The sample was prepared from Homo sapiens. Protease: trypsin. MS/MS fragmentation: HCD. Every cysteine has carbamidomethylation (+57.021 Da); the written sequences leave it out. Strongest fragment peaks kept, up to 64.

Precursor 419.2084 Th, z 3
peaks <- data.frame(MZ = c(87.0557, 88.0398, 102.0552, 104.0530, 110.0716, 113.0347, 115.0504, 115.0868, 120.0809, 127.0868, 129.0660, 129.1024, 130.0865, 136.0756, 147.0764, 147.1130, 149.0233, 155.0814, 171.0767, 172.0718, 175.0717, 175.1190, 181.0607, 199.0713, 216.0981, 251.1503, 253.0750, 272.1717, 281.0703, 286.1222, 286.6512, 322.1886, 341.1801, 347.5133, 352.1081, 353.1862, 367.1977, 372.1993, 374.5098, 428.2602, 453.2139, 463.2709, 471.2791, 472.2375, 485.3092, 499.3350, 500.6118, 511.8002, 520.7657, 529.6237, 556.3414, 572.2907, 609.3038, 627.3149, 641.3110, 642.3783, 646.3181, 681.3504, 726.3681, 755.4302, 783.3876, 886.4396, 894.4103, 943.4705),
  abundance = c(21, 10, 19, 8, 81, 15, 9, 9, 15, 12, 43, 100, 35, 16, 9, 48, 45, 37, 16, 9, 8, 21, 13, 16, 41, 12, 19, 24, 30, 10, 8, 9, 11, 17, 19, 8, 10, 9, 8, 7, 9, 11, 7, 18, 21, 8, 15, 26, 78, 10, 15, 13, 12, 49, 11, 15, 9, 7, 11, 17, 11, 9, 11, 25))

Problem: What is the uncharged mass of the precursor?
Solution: 1254.603 Da, i.e. (m/z − 1.00728) × 3.

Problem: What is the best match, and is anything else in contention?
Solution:
1. TNPGMKPYGYK (firm, 99%)

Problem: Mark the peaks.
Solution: 87.0557 -> immonium N, 104.0530 -> immonium M, 129.1024 -> y1-H2O, 130.0865 -> y1-NH3, 136.0756 -> immonium Y, 147.0764 -> y2-NH3^2+, 147.1130 -> y1, 199.0713 -> b2-NH3, 216.0981 -> b2, 286.1222 -> int(PGM), 347.5133 -> y9^3+, 367.1977 -> y3, 472.2375 -> y8^2+, 520.7657 -> y9^2+, 627.3149 -> y5, 726.3681 -> b7, 943.4705 -> y8